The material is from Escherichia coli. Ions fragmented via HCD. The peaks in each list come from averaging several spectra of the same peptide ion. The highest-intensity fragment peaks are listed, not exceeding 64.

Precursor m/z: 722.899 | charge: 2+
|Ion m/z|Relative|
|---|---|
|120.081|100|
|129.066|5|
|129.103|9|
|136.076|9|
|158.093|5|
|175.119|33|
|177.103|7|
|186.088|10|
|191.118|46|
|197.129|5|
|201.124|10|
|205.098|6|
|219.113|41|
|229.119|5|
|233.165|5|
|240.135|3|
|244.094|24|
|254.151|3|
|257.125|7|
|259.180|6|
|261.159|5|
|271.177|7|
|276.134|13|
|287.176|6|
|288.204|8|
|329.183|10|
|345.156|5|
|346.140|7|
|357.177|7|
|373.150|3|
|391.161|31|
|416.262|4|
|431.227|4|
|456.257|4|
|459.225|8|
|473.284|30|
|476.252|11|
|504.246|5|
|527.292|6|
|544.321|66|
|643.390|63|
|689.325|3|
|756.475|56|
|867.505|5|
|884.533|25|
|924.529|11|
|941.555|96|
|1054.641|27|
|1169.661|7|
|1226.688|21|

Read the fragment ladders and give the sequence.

Precursor record: m/z 722.899 | charge 2+ | neutral mass 1443.783 Da.

The y series goes from the C-terminus, and its starting value is water plus a proton (19.018):
y1 175.119: +156.101 = R
y2 288.204: +113.085 = L/I
y3 416.262: +128.058 = Q
y4 473.284: +57.022 = G
y5 544.321: +71.037 = A
y6 643.390: +99.069 = V
y7 756.475: +113.085 = L/I
y8 884.533: +128.058 = Q
y9 941.555: +57.022 = G
y10 1054.641: +113.086 = L/I
y11 1169.661: +115.020 = D
y12 1226.688: +57.027 = G
Last y ion to MH+: 218.10 = a gap (could be A + F, in either order)

b series, read from the N-terminus, starting from a proton (1.007):
b2 219.113: +218.106 = a gap (could be A + F, in either order)
b3 276.134: +57.021 = G
b4 391.161: +115.027 = D
b5 504.246: +113.085 = L/I
b7 689.325: +185.079 = a gap (could be A + N, or G + Q, in either order)

Together the steps give <218.106>GDLGQLVAGQLR, with each open stretch written as its mass. Any L could be I.

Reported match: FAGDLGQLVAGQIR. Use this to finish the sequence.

The gap of 218.106 is FA, calculated 218.106.
Calculated mass 1443.783 Da; observed 1443.783 Da.

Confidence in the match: secure, 99%
Interpreted peaks: imm(F) (120.081), y9 (941.555), y5 (544.321), y6 (643.390), y7 (756.475), a2 (191.118), b2 (219.113), y1 (175.119), b4 (391.161), y4 (473.284), y10 (1054.641), y8 (884.533), int AGD (244.094), y12 (1226.688), b3 (276.134), a5 (476.252), y9-NH3 (924.529), int GQ (186.088), int DL-CO (201.124), y2 (288.204), y2-NH3 (271.177), int AGDL (357.177), int AGQ (257.125), y11 (1169.661), y5-NH3 (527.292), b5 (504.246), y8-NH3 (867.505), y1-NH3 (158.093), int DL (229.119), int AG (129.066), y4-NH3 (456.257), y3 (416.262), b7 (689.325), b4-H2O (373.150)